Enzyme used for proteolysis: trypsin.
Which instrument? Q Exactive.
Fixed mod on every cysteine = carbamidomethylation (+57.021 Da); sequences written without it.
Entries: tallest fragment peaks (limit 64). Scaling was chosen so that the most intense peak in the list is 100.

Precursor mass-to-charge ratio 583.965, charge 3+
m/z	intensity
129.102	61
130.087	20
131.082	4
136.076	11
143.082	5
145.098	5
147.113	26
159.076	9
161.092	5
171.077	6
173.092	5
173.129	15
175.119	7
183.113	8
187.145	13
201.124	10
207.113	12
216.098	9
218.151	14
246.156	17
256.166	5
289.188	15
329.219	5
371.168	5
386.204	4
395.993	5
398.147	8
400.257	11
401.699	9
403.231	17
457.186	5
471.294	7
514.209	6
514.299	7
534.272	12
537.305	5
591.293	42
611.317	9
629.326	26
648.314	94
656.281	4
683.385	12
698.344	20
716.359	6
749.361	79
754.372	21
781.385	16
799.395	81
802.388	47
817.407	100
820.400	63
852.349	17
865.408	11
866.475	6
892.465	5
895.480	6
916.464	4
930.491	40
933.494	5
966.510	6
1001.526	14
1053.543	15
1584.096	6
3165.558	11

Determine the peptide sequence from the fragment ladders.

The precursor m/z of 583.965 at charge 3+ translates to a neutral mass of 1748.873 Da.

y ladder as read from the C-terminus, with water plus a proton (19.018) as the base:
y1 147.113: +128.095 = K
y2 218.151: +71.038 = A
y3 289.188: +71.037 = A
y4 403.231: +114.043 = N
y5 534.272: +131.041 = M
y6 591.293: +57.021 = G
y7 648.314: +57.021 = G
y8 749.361: +101.047 = T
y9 820.400: +71.039 = A
What is left from the last y ion to MH+: 929.48 = a gap of unknown composition

We read the b series from the N-terminus, starting from a proton (1.007):
b(n) 329.219: +328.212 = a gap of unknown composition
b(n) 400.257: +71.038 = A
b(n) 514.299: +114.042 = tentatively N, or G + G
b(n) 629.326: +115.027 = tentatively D
b(n) 716.359: +87.033 = S
b(n) 817.407: +101.048 = T
b(n) 930.491: +113.084 = L/I
b(n) 1001.526: +71.035 = A

These singly charged ions give only part of the sequence: {328.212}A{114.042}{115.027}STLATGGMNAAK. Leu and Ile weigh the same, so both are written L.

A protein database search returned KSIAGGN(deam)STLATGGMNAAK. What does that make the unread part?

KSI weighs 328.211, for the gap of 328.212.
GG weighs 114.043, for the gap of 114.042.
N(deam) weighs 115.027, for the gap of 115.027.
The peptide's calculated mass is 1748.873 Da.

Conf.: 0.99
Peaks accounted for: 817.41 = b9; 648.31 = y7; 799.40 = b9-H2O; 749.36 = y8; 820.40 = y9; 129.10 = y1-H2O; 802.39 = b18 2+; 591.29 = y6; 930.49 = b10; 629.33 = b7; 147.11 = y1; 698.34 = b8-H2O; 130.09 = y1-NH3; 403.23 = y4; 289.19 = y3; 1001.53 = b11; 218.15 = y2; 534.27 = y5; 400.26 = b4; 201.12 = y2-NH3; 401.70 = y9-H2O 2+; 611.32 = b7-H2O; 159.08 = int TG; 216.10 = int TGG; 514.30 = b6; 716.36 = b8; 145.10 = y3 2+; 143.08 = int AA; 173.09 = int AT; 329.22 = b3; 386.20 = y4-NH3; 916.46 = y10-NH3; 131.08 = int TG-CO